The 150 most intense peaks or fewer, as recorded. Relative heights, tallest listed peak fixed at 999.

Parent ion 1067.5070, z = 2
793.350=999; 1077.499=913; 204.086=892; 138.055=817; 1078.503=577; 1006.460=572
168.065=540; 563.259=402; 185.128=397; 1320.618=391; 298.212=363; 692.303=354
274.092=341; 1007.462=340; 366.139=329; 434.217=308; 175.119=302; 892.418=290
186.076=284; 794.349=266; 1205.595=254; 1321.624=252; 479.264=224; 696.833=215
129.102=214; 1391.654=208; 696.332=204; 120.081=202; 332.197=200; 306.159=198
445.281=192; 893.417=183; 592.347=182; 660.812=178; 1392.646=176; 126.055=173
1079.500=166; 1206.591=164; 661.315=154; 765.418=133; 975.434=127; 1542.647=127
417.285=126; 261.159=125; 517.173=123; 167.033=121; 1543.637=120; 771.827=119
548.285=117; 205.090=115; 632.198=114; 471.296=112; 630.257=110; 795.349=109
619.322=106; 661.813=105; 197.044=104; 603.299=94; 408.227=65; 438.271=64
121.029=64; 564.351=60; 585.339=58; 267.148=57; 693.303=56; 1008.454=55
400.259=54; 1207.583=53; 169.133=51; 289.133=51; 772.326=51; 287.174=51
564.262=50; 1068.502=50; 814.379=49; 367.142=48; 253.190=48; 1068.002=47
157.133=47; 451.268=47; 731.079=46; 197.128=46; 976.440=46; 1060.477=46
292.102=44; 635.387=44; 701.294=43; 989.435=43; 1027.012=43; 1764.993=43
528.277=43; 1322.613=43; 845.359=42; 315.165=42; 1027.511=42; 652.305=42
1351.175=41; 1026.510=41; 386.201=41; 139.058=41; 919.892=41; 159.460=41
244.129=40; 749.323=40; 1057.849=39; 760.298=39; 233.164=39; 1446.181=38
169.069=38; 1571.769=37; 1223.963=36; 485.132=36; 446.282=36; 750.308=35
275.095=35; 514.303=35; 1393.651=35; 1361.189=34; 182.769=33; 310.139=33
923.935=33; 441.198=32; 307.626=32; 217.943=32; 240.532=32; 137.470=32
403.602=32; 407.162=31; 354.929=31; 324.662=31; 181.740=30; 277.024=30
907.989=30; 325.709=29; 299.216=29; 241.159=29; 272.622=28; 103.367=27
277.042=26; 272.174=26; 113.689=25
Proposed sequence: IALFFC[Trioxidation]ADKANVTEEQMR - 90%
Mods: trioxidation on C6
Formula: C91H144N24O31S2
Calculated mass: 2132.9871 Da
Precursor error: +5.8 ppm
Organism: Equus caballus
Neutral mass: 2132.999 Da
Order not shown by the fragments: I1-A2
Identified fragments:
  793.350 y6
  1077.499 y9
  1078.503 y9 isotope
  1006.460 y8
  563.259 y4
  185.128 b2
  1320.618 y11
  298.212 b3
  692.303 y5
  1007.462 y8 isotope
  434.217 y3
  175.119 y1
  892.418 y7
  794.349 y6 isotope
  1205.595 y10
  1321.624 y11 isotope
  479.264 int. ALFF
  696.833 y12++ isotope
  1391.654 y12
  696.332 y12++
  120.081 immonium F
  332.197 int. ALF
  306.159 y2
  445.281 b4
  893.417 y7 isotope
  592.347 b5
  660.812 y11++
  1392.646 y12 isotope
  1079.500 y9 2nd isotope
  1206.591 y10 isotope
  661.315 y11++ isotope
  975.434 y16++
  1542.647 y13
  417.285 a4
  261.159 int. LF
  517.173 int. FFC[Trioxidation]A
  771.827 y13++
  795.349 y6 2nd isotope
  661.813 y11++ 2nd isotope
  603.299 y10++
  408.227 int. LFF
  564.351 a5
  693.303 y5 isotope
  289.133 y2-NH3
  772.326 y13++ isotope
  564.262 y4 isotope
  814.379 b7
  157.133 a2
  1060.477 y9-NH3
  989.435 y8-NH3
  845.359 y14++
  315.165 int. ADK
  652.305 y11-NH3++
  386.201 int. ADKA
  244.129 int. DK
  233.164 int. LF-CO
  485.132 int. FC[Trioxidation]AD
  446.282 b4 isotope
  1393.651 y12 2nd isotope
  299.216 b3 isotope

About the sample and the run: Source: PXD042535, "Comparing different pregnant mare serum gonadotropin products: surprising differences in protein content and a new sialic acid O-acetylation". The sample derives from Equus caballus. Recorded for this sample: material: pregnant mare serum gonadotropin product; product: company D. The digesting enzyme was trypsin. MS instrument: Q Exactive.